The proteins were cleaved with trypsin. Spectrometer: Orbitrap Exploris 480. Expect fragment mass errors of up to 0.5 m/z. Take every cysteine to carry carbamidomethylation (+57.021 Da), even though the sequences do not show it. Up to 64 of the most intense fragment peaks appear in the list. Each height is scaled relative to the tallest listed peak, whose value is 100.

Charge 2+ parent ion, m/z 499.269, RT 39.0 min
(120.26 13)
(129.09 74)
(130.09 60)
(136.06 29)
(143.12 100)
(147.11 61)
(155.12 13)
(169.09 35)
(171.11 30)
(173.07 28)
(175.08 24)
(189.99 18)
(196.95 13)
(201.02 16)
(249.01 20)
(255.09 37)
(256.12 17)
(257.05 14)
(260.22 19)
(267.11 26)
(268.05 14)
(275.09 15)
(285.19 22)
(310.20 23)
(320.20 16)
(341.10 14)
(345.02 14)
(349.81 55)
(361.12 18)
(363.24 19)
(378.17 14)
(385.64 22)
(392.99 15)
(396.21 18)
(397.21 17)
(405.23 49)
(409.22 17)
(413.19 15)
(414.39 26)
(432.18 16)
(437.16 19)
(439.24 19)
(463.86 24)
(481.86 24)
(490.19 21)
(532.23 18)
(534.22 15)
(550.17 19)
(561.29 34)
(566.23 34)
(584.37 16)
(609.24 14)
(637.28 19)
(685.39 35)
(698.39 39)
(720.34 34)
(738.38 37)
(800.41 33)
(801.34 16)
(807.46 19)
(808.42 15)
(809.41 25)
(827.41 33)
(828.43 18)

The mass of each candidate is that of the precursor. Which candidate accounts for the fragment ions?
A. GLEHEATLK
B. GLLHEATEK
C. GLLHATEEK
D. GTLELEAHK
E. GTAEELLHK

A - GLEHEATLK.

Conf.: 99%
Matched peaks:
  147.11 y1
  260.22 y2
  432.18 y4
  561.29 y5
  698.39 y6
  349.81 y6²⁺
  827.41 y7
  171.11 b2
  437.16 b4
  566.23 b5
  637.28 b6
  738.38 b7
  129.09 y1-H2O
  809.41 y7-H2O
  720.34 b7-H2O
  143.12 a2
  490.19 precursor-H2O²⁺
  828.43 y7 13C